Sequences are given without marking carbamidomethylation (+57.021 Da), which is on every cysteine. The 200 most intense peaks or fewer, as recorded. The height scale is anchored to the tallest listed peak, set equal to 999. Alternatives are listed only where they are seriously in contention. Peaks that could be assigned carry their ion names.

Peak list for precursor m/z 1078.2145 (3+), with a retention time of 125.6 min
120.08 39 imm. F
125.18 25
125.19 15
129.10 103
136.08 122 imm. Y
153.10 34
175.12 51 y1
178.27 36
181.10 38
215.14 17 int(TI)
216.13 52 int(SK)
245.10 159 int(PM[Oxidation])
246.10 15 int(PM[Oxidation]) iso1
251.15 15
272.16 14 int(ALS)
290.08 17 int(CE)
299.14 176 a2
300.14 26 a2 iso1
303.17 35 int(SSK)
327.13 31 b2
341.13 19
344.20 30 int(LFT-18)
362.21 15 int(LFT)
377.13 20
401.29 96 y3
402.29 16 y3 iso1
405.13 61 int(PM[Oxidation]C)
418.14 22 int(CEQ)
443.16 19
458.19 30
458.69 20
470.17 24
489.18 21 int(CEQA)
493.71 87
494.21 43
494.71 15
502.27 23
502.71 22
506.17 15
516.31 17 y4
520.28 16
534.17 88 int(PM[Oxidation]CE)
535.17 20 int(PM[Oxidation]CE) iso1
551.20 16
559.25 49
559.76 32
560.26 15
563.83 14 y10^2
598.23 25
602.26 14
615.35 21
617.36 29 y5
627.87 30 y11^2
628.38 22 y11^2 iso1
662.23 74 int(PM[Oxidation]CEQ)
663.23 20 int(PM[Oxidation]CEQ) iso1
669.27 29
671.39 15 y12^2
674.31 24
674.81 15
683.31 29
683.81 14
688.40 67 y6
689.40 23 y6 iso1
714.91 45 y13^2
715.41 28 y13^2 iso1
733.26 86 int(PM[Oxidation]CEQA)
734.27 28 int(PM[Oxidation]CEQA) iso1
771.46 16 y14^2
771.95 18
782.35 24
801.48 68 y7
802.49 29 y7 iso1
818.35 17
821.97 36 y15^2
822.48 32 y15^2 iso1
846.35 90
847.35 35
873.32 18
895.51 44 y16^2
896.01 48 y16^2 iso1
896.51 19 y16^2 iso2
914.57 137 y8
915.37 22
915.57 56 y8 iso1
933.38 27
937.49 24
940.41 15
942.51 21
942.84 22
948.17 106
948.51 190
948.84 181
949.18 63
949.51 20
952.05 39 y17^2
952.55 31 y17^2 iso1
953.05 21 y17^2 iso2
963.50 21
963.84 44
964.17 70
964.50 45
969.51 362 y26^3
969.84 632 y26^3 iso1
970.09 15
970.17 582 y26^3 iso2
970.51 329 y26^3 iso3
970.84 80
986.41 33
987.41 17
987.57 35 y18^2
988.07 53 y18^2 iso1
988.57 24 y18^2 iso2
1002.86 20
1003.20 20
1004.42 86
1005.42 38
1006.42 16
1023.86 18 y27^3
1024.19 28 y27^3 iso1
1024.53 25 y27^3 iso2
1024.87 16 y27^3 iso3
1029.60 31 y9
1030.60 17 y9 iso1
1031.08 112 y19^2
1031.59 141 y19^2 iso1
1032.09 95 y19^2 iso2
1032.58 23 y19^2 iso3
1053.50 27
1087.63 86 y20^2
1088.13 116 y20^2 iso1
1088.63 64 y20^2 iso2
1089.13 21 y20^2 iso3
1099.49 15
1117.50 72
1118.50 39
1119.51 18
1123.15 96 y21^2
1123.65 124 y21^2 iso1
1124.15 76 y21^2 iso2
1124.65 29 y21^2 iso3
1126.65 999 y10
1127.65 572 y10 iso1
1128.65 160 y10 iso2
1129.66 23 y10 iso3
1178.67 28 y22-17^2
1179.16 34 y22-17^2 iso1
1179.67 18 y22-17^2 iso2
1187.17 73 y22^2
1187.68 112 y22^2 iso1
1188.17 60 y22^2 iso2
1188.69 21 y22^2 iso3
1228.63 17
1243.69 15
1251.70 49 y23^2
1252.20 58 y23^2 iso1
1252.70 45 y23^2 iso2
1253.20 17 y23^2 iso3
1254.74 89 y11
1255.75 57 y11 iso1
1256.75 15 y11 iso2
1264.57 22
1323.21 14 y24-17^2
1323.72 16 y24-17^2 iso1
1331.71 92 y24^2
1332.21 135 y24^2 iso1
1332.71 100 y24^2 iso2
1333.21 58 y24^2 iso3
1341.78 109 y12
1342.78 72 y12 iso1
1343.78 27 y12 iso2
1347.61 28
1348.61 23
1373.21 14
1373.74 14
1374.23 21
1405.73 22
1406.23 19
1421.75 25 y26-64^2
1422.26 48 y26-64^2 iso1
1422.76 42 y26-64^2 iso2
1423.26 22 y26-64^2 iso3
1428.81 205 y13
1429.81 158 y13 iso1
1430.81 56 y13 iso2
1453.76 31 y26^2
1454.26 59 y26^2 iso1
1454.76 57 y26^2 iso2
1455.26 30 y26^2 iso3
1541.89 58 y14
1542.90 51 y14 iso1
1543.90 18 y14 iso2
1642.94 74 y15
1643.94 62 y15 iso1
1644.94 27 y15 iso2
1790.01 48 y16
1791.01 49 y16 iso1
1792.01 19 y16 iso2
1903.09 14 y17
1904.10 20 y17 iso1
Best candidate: YYPM[Oxidation]CEQALSALFTISSKPDILATDLIR
Estimated probability: 99%
Precursor error: +0.6 ppm; Explained intensity: 78%; Bond coverage: 25 of 27; Protein match: Condensin complex subunit 1 (YCS4, Q06156); Protein's organism: Saccharomyces cerevisiae; Specificity: one end was not made by the enzyme

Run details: Biological source: Saccharomyces cerevisiae. Experimental condition: material: recombinant full-length Sgo1 with condensin holo-complex; treatment: BS3 crosslinking; extract: gel band, GluC then trypsin digest. Protease for the digest: trypsin. The mass spectrometer used for acquisition was Orbitrap Fusion Lumos.